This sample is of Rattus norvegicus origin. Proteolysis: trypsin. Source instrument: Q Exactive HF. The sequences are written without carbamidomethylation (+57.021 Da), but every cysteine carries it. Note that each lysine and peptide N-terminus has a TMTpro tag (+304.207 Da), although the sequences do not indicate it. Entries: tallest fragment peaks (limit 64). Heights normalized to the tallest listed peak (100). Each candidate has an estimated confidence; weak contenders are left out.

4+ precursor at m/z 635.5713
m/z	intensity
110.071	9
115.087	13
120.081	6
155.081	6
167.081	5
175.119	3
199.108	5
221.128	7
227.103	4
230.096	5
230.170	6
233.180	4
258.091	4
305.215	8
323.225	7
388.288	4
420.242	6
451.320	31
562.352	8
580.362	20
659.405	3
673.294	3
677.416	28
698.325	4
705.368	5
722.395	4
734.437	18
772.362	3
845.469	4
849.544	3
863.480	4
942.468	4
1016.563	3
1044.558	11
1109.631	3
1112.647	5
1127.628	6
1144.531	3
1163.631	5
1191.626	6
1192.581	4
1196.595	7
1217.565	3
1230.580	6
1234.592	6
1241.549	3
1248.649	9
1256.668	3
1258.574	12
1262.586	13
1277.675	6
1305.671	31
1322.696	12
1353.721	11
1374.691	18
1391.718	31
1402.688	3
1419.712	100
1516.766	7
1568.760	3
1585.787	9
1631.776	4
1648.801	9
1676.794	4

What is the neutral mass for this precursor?
The expression (m/z − 1.00728) × 4 evaluates to 2538.256 Da.

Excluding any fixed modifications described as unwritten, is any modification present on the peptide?
The answer is no.

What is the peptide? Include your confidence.
TCRPPQFGGNPCEGPEK
Posterior probability: 99%

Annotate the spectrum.
- 120.08: immonium F
- 155.08: internal GP
- 199.11: internal PE-CO
- 227.10: internal PE
- 230.10: internal PC-CO
- 258.09: internal PC
- 305.22: intact tag
- 451.32: y1
- 562.35: y2-H2O
- 580.36: y2
- 659.41: y3-H2O
- 677.42: y3
- 705.37: b3-NH3
- 722.40: b3
- 734.44: y4
- 845.47: y5-H2O
- 863.48: y5
- 1016.56: a6
- 1044.56: b6
- 1163.63: a7
- 1191.63: b7
- 1248.65: b8
- 1277.68: a9
- 1305.67: b9
- 1391.72: a10
- 1402.69: b10-NH3
- 1419.71: b10
- 1516.77: b11
- 1648.80: a12
- 1676.79: b12

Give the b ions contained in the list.
b3, b6, b7, b8, b9, b10, b11 and b12.

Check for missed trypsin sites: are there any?
No missed sites.

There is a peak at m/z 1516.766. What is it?
At m/z 1516.766 the ion is b11, which denotes the first 11 residues (TCRPPQFGGNP), charge 1+.

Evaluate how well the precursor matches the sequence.
The theoretical m/z is 635.5724, which gives an error of -1.7 ppm.